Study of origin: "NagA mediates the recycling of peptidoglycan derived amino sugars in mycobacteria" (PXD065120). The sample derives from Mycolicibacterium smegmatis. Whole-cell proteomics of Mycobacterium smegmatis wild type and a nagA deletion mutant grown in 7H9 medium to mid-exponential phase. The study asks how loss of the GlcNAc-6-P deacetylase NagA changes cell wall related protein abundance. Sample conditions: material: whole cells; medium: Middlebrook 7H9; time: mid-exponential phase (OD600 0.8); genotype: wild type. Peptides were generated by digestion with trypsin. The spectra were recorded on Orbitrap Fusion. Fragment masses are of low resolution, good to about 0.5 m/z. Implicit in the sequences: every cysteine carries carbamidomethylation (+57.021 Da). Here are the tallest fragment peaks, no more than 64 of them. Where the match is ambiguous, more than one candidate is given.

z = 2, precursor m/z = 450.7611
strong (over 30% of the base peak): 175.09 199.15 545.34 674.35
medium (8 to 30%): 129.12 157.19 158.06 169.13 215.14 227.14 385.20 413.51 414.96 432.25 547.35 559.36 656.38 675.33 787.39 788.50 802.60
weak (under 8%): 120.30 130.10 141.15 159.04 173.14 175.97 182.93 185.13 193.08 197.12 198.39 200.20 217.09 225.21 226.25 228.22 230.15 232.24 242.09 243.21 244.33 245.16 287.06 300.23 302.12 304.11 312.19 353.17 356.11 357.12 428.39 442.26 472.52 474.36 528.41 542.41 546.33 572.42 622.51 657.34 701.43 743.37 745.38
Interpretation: LIELQER (0.99)
Modifications: none; Theoretical neutral mass: 899.5076 Da; Precursor mass error: +0.0 ppm; Cleavages seen: 6 of 6; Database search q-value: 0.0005; From protein: tRNA-2-methylthio-N(6)-dimethylallyladenosine synthase (miaB, A0QVX5); Protein positions: 388-394; Species: Mycolicibacterium smegmatis; Precursor neutral mass: 899.508 Da; Stretches of unproven order: none
Fragment ions: y1 +R (175.09); y2 +E (304.11); y3 +Q (432.25); y4 +L (545.34); y5 +E (674.35); y6 +I (787.39); b2 +LI (227.14); b3 +E (356.11); y2-NH3 (287.06); y5-H2O (656.38); y6-H2O++ (385.20); a2 (199.15); y4 13C (546.33); y5 13C (675.33); y6 13C (788.50)